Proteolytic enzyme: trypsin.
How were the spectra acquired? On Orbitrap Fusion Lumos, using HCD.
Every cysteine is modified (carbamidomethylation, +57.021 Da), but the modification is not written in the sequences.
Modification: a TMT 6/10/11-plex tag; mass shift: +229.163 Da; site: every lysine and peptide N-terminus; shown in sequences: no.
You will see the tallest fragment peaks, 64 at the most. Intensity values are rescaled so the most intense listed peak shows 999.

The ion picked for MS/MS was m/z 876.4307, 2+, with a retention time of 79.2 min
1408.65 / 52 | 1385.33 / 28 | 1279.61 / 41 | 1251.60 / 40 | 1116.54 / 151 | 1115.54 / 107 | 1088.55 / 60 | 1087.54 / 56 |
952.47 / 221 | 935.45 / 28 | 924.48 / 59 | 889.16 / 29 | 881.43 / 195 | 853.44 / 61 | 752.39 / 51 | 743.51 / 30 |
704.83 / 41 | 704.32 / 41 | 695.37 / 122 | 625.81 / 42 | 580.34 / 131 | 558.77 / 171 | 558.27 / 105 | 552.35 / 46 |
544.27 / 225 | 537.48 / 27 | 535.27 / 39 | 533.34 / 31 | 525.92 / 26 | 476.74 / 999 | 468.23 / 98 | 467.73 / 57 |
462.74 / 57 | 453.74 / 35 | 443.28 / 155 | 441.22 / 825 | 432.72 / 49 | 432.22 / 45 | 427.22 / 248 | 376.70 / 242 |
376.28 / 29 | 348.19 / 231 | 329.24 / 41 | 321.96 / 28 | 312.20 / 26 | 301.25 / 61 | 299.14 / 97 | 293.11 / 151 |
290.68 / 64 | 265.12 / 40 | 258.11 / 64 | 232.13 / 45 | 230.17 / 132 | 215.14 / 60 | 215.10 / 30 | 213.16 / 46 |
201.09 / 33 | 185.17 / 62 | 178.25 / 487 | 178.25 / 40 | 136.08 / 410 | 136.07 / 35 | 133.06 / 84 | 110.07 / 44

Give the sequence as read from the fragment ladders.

The uncharged mass of the precursor at m/z 876.4307 (2+) is 1750.847 Da.

From a start of one proton (1.007), the b ions read from the N-terminal end:
b1 329.24: +328.23 = V with the terminal +229.16
b2 443.28: +114.04 = N
b3 580.34: +137.06 = H
b4 695.37: +115.03 = D
b5 752.39: +57.02 = G
b6 881.43: +129.04 = E
b7 952.47: +71.04 = A
b8 1115.54: +163.07 = Y
From: last b ion; to: whole peptide (MH+ - H2O); difference: 618.30 = a gap (residues unknown)

From these steps alone: VNHDGEAY[gap 618.30].

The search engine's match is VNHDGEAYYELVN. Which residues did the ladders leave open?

YELVN weighs 618.301, for the gap of 618.30.
The whole peptide comes to 1750.837 Da, against 1750.847 measured.

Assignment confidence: firm, 99%
Identified fragments:
133.06,y1
232.13,y2
329.24,b1
443.28,b2
580.34,b3
695.37,b4
752.39,b5
881.43,b6
441.22,b6²⁺
952.47,b7
476.74,b7²⁺
1115.54,b8
558.27,b8²⁺
704.32,b10²⁺
215.10,y2-NH3
432.22,b6-H2O²⁺
935.45,b7-NH3
467.73,b7-H2O²⁺
301.25,a1
552.35,a3
853.44,a6
924.48,a7
1087.54,a8
185.17,internal LV-CO
201.09,internal EA
213.16,internal LV
258.11,internal GEA
265.12,internal YE-CO
293.11,internal YE
110.07,imm(H)
136.08,imm(Y)
230.17,tag ion
432.72,b6-H2O²⁺+i
704.83,b10²⁺+i
1088.55,a8+i